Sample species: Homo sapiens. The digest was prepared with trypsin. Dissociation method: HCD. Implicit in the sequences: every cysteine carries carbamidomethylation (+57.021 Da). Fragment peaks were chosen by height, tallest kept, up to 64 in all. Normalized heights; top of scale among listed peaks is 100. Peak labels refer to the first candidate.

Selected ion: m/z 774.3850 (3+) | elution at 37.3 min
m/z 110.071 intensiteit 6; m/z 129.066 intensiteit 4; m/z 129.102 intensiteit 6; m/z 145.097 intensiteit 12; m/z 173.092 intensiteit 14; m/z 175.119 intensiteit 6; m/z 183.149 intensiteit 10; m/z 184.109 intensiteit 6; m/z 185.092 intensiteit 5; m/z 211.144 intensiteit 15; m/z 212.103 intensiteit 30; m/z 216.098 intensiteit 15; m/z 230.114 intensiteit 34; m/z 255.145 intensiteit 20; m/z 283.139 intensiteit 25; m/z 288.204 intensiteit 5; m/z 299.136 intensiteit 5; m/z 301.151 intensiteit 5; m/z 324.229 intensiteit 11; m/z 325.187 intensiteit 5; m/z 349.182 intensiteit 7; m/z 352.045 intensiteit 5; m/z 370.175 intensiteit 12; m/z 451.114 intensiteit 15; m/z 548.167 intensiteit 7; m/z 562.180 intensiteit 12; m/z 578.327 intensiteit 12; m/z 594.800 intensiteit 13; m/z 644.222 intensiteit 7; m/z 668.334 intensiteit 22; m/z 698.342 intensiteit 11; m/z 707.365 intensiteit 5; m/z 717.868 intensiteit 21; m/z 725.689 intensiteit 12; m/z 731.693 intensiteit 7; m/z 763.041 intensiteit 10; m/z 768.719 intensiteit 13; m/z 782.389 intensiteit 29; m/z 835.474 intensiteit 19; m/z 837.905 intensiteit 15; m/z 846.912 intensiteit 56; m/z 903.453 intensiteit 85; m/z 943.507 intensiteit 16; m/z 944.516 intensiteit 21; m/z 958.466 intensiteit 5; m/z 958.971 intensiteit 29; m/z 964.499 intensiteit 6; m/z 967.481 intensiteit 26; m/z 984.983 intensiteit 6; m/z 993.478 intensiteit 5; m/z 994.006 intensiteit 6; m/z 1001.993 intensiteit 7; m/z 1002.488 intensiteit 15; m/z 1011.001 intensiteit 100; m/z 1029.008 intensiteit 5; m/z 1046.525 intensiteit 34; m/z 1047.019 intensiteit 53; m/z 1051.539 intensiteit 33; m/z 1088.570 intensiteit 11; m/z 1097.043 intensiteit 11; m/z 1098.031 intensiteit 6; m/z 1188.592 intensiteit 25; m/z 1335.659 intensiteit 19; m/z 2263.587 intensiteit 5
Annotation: y(1) +R (175.119) | y(3) +SS (349.182) | y(5) +TK (578.327) | y(6) +E (707.365) | y(7) +K (835.474) | y(8) +E (964.499) | y(9) +S (1051.539) | y(10) +H (1188.592) | y(10)^2 (594.800) | y(11) +F (1335.659) | y(11)^2 (668.334) | y(12)^2 +V (717.868) | y(13)^2 +E (782.389) | y(14)^2 +E (846.912) | y(15)^2 +L (903.453) | y(16)^2 +Q (967.481) | y(17)^2 +S (1011.001) | y(18)^2 +A (1046.525) | y(19)^2 +T (1097.043) | y(19)^3 (731.693) | b(2) +GA (129.066) | b(3) +T (230.114) | b(4) +A (301.151) | y(14)-H2O^2 (837.905) | y(16)-H2O^2 (958.466) | y(16)-NH3^2 (958.971) | y(17)-H2O^2 (1001.993) | y(17)-NH3^2 (1002.488) | b(3)-H2O (212.103) | b(4)-H2O (283.139) | b(5)-H2O (370.175) | parent-NH3^3 (768.719) | AT-CO internal (145.097) | AT internal (173.092) | SQ internal (216.098) | immonium H (110.071) | y(18)^2 13C (1047.019)
Candidates:
1. GATASQLEEVFHSEKETKSSR | very strong
Modifications: none
Chemical formula: C97H157N29O37
Calculated mass: 2320.1295 Da
Bonds covered: 17 of 20
Organism: Homo sapiens
Precursor neutral mass: 2320.133 Da
Order not shown by the fragments: G1-A2, T17-K18